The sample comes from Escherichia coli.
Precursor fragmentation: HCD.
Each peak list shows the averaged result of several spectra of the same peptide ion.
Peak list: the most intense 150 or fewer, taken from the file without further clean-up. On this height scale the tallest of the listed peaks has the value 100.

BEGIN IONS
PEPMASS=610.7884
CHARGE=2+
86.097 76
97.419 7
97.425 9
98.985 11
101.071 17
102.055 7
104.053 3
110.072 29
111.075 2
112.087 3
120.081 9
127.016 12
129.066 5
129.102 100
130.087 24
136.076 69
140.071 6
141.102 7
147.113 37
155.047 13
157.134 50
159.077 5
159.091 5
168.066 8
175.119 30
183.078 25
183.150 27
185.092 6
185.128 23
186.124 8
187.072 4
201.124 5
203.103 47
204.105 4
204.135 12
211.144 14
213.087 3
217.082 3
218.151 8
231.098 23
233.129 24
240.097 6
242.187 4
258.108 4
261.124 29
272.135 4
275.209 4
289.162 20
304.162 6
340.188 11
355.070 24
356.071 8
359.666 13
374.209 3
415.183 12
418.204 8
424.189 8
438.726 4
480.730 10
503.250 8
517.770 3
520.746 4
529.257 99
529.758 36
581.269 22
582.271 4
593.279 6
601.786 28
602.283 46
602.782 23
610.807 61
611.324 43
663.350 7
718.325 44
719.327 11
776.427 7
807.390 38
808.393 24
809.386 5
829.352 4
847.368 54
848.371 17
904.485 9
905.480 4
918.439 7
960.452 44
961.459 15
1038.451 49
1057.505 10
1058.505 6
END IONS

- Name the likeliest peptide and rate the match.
  1. YPIEHYENR 99%

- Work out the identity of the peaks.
  y1: 175.119
y2: 289.162
y3: 418.204
y4: 581.269
y5: 718.325
y5^2: 359.666
y6: 847.368
y6^2: 424.189
y7: 960.452
y7^2: 480.730
y8: 1057.505
y8^2: 529.257
b2: 261.124
b3: 374.209
b4: 503.250
y2-17: 272.135
y6-18: 829.352
y6-18^2: 415.183
y8-17^2: 520.746
a2: 233.129
parent-18^2: 601.786
int PI-28: 183.150
int PI: 211.144
int PIE: 340.188
L/I immonium: 86.097
E immonium: 102.055
H immonium: 110.072
R-17 immonium: 112.087
Y immonium: 136.076
H immonium isotope: 111.075
y8^2 isotope: 529.758
y4 isotope: 582.271
y5 isotope: 719.327
y6 isotope: 848.371
y7 isotope: 961.459
y8 isotope: 1058.505

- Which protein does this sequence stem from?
  Uncharacterized protein YbhP (ybhP, P0AAW1), residues 102 to 110.

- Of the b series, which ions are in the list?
  b2, b3 and b4.

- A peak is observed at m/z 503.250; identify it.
  m/z 503.250 is b4: the first 4 residues (YPIE), charge 1+.

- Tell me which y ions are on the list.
  y1, y2, y3, y4, y5, y6, y7 and y8.